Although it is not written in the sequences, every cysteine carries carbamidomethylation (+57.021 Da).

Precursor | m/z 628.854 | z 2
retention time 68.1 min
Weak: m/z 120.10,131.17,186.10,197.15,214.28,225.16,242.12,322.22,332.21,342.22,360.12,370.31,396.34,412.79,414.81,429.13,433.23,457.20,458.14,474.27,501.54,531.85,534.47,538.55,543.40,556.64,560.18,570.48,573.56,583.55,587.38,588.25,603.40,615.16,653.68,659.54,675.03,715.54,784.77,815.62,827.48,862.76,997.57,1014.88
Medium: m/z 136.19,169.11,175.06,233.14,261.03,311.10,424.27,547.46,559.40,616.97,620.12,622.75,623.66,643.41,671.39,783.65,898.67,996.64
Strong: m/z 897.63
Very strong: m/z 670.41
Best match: YPVNIPVIADR
How sure: confident, 99%
Monoisotopic mass: 1255.6925 Da; Explained intensity: 53%; Bond coverage: 6 of 10; From protein: Alpha-1,4-glucan:maltose-1-phosphate maltosyltransferase (glgE, A0A1S1P9N9); Residues: 655-665; Taxon: Methylorubrum extorquens; Observed mass: 1255.693 Da; Order not shown by the fragments: N4-I5, V7-D10
Matched peaks: 175.06 y_1 | 233.14 a_2 | 261.03 b_2 | 332.21 a_3 | 342.22 b_3-H2O | 360.12 b_3 | 457.20 b_4-NH3 | 474.27 b_4 or y_4 | 547.46 y_10^2+ | 559.40 a_5 | 573.56 y_5 | 587.38 b_5 | 620.12 p-H2O^2+ | 670.41 y_6 | 671.39 y_6 iso1 | 783.65 y_7 or b_7 | 897.63 y_8 | 898.67 y_8 iso1 | 996.64 y_9 | 997.57 y_9 iso1

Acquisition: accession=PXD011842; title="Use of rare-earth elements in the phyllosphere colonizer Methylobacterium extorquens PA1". Organism: Methylorubrum extorquens PA1. The proteins had been digested by trypsin. Which instrument and fragmentation? Orbitrap Fusion and HCD. Fragments were measured at unit resolution, so match them within 0.5 m/z.